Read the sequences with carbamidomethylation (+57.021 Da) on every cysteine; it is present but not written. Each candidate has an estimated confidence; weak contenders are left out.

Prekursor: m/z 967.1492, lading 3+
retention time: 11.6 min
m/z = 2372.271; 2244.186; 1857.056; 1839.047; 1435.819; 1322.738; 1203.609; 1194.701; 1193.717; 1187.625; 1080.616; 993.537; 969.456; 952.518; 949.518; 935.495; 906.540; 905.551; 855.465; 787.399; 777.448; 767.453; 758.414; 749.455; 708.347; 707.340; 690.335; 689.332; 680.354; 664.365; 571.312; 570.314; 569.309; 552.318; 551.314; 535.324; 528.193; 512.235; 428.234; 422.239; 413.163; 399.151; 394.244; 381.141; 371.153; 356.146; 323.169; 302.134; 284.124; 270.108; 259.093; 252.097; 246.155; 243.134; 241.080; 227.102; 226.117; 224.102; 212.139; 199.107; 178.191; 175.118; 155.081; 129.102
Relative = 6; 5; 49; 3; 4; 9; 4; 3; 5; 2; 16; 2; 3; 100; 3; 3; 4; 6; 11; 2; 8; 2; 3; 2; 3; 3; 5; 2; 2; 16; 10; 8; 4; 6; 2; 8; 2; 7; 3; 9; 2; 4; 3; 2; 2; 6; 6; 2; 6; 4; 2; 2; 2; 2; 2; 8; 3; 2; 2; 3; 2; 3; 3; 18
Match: DGPEEGAEEEPPQVLEIKPPPSAVTQR
Certainty: secure
Other possibilities: none
Calculated monoisotopic mass: 2898.4247 Da
Error: +0.4 ppm
Matched intensity: 69%
Bond coverage: 12 of 26
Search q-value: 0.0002
Residues the ladder does not order: D1-P3, G6-A7, P11-V14, E16-I17, P21-Q26
Fragment ions:
  155.081 int GP
  175.118 y1
  199.107 int PE-CO
  226.117 int PQ
  227.102 int PE
  241.080 int EE-H2O
  243.134 int LE
  252.097 b3-H2O
  259.093 int EE
  270.108 b3
  284.124 int GPE
  323.169 int PPQ
  356.146 int PEE
  371.153 a4
  381.141 b4-H2O
  399.151 b4
  413.163 int GPEE
  422.239 int PPQV
  428.234 y8^2
  528.193 b5
  535.324 int PPQVL
  664.365 int PPQVLE
  758.414 y7
  855.465 y8
  935.495 y9-NH3
  952.518 y9
  1080.616 y10
  1322.738 y12
  1435.819 y13
  1839.047 y17-H2O
  1857.056 y17
  2244.186 y20

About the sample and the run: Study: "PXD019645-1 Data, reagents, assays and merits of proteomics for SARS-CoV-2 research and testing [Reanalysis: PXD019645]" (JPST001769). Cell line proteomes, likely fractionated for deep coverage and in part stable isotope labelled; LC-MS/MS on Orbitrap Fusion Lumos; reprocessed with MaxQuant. Digestion of the proteins employed trypsin. The mass spectrometer used for acquisition was Orbitrap Fusion Lumos.